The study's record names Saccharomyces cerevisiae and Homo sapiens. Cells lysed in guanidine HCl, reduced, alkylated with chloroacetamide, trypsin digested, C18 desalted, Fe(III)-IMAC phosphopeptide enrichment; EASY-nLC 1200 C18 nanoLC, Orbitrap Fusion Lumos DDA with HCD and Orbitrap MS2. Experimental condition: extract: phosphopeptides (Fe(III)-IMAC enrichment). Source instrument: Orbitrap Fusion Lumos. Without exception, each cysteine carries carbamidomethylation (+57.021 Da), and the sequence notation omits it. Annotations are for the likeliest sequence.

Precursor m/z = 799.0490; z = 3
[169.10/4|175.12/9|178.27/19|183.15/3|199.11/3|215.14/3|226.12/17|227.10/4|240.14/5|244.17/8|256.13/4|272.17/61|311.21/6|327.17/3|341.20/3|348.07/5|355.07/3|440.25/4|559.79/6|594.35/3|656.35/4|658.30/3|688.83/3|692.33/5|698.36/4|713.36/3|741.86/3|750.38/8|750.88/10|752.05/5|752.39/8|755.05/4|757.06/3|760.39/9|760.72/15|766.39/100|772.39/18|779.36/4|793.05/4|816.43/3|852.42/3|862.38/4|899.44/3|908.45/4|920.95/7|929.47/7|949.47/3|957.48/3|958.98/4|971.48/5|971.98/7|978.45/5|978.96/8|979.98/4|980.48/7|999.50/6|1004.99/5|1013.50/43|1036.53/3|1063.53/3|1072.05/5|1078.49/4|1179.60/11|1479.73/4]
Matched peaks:
- 175.12: y(1)
- 272.17: y(2)
- 692.33: y(5)
- 779.36: y(6)
- 978.45: y(16)²⁺
- 226.12: b(3)
- 440.25: b(5)
- 1179.60: b(11)
- 1479.73: b(14)
- 852.42: b(16)²⁺
- 341.20: y(3)-H3PO4
- 594.35: y(5)-H3PO4
- 559.79: y(10)-H3PO4²⁺
- 688.83: y(12)-H3PO4²⁺
- 929.47: y(16)-H3PO4²⁺
- 979.98: y(17)-H3PO4²⁺
- 1036.53: y(18)-H3PO4²⁺
- 1072.05: y(19)-H3PO4²⁺
- 1013.50: b(19)-H3PO4²⁺
- 766.39: precursor-H3PO4³⁺
- 793.05: precursor-H2O³⁺
- 169.10: int PA
- 199.11: int TP
- 215.14: int LT
- 978.96: y(16)²⁺ 13C
- 980.48: y(17)-H3PO4²⁺ 13C
Top candidate: GPALTPIRDEEWGGHSPRS(ph)PR
Estimated confidence: confident, 98%
Mass error: +0.9 ppm | Share of listed intensity explained: 60% | Backbone bonds with an ion: 8 of 20